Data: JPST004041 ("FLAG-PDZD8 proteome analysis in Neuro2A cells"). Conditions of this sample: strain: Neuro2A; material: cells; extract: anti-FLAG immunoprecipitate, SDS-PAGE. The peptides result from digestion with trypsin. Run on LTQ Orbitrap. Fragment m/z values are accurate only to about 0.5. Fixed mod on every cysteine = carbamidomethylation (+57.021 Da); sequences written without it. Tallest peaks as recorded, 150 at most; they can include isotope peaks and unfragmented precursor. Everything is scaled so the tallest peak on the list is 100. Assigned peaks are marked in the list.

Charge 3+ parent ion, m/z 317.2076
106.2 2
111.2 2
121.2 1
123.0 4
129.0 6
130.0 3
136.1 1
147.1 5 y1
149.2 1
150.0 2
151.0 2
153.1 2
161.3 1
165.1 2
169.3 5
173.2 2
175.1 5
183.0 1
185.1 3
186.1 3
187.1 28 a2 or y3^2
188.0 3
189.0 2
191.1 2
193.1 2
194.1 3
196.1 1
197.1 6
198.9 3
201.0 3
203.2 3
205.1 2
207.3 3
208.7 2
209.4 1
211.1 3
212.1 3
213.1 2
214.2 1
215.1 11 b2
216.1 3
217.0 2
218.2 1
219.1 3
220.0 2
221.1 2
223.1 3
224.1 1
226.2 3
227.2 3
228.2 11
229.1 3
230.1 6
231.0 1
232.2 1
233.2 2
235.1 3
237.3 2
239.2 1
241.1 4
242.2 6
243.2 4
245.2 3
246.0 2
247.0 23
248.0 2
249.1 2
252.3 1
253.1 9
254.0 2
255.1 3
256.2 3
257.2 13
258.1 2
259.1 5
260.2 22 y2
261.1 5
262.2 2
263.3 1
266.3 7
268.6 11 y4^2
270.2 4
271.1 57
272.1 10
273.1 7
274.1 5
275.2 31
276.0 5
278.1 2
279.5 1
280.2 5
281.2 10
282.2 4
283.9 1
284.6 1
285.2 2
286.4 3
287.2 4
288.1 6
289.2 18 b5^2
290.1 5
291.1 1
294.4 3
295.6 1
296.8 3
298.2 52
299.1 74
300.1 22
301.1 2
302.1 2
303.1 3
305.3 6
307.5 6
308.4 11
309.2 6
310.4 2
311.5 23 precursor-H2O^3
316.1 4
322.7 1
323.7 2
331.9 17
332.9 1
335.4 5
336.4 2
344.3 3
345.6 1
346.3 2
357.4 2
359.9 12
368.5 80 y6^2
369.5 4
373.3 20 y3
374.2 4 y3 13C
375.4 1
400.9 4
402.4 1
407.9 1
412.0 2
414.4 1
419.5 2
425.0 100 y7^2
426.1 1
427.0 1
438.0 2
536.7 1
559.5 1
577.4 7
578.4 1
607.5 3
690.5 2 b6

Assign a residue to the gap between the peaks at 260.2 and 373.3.
A residue mass of 113.1, that of leucine or isoleucine (L/I), matches the observed gap of 113.1.

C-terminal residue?
The residue is lysine (K).

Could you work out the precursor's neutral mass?
Neutral mass = 3 × (m/z − 1.00728) = 948.601 Da.

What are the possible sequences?
TLKAYLIK
Match probability: 99%

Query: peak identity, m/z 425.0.
The ion y7^2 gives the peak at m/z 425.0; it corresponds to the last 7 residues (LKAYLIK), charge 2+.

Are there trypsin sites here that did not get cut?
1, C-terminal to K3.

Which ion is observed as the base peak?
At m/z 425.0 the ion is y7^2, which denotes the last 7 residues (LKAYLIK), charge 2+.

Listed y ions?
y1, y2, y3, y4, y6 and y7.